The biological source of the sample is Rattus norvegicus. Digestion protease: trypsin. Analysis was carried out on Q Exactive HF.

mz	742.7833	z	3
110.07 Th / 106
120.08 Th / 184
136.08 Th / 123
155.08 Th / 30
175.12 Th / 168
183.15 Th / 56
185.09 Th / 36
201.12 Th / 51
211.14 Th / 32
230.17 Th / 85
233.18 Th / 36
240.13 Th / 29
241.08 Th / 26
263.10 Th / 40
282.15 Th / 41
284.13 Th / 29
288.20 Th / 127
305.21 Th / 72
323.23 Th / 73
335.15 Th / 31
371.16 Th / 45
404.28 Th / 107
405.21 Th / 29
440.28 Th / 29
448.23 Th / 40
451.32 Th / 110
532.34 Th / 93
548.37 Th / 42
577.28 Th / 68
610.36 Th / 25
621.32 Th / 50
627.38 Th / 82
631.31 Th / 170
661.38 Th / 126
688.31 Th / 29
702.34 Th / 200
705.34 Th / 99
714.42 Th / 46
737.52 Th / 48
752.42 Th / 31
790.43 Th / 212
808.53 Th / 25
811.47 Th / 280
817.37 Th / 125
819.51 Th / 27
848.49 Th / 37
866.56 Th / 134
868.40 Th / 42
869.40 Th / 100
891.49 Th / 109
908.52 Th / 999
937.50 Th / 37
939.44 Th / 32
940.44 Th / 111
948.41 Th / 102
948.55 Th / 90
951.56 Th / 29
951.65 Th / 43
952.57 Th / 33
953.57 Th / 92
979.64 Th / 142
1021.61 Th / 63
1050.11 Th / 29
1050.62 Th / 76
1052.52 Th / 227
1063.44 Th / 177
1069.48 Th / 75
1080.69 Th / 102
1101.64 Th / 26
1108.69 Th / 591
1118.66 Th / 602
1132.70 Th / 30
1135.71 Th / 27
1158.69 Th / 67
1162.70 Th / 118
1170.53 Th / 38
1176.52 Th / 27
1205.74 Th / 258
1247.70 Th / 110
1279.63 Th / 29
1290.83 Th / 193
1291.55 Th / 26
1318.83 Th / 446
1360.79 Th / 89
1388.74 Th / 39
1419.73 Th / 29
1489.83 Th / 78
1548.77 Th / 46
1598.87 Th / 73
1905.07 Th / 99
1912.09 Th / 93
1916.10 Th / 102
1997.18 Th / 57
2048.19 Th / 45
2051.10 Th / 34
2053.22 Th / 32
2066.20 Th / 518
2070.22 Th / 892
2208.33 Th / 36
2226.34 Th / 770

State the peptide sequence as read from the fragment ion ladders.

Taking the precursor at m/z 742.7833 with its charge of 3+, we get a neutral mass of 2225.328 Da.

y-ion series, C-terminus onward, starting at 19.018 (water plus a proton):
y1 175.12: +156.10 = R
y2 288.20: +113.08 = L/I
y? 627.38: +339.18 = residues not identified by this step
y? 714.42: +87.04 = S
y? 811.47: +97.05 = P
y? 908.52: +97.05 = P
y? 1021.61: +113.09 = L/I
y? 1118.66: +97.05 = P
y? 1247.70: +129.04 = E
y? 1360.79: +113.09 = L/I
y? 1489.83: +129.04 = E
Taking the last y ion from MH+ leaves 736.51 = K(+304.21) with the terminal +304.21

Beginning at a proton (1.007), read the b ions from the N-terminus:
b1 737.52: +736.51 = K(+304.21) with the terminal +304.21
b2 866.56: +129.04 = E
b3 979.64: +113.08 = L/I
b4 1108.69: +129.05 = E
b5 1205.74: +97.05 = P
b6 1318.83: +113.09 = L/I

These steps get as far as (tmtpro)-K(tmtpro)ELEPLPPS<gap 339.18>LR, leaving the gaps open. Read L as L or I.

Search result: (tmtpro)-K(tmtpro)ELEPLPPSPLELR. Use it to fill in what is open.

Gap 339.18 -> PLE (339.179)
Peptide mass: 2225.328 Da (calculated).

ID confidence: 0.99
Assigned peaks: 175.12 (y1), 282.15 (internal PPS), 288.20 (y2), 305.21 (tag ion), 610.36 (y5-NH3), 621.32 (internal PPSPLE), 627.38 (y5), 714.42 (y6), 737.52 (b1), 811.47 (y7), 866.56 (b2), 891.49 (y8-NH3), 908.52 (y8), 951.65 (a3), 979.64 (b3), 1021.61 (y9), 1080.69 (a4), 1101.64 (y10-NH3), 1108.69 (b4), 1118.66 (y10), 1205.74 (b5), 1247.70 (y11), 1290.83 (a6), 1318.83 (b6), 1360.79 (y12), 1489.83 (y13), 2226.34 (p)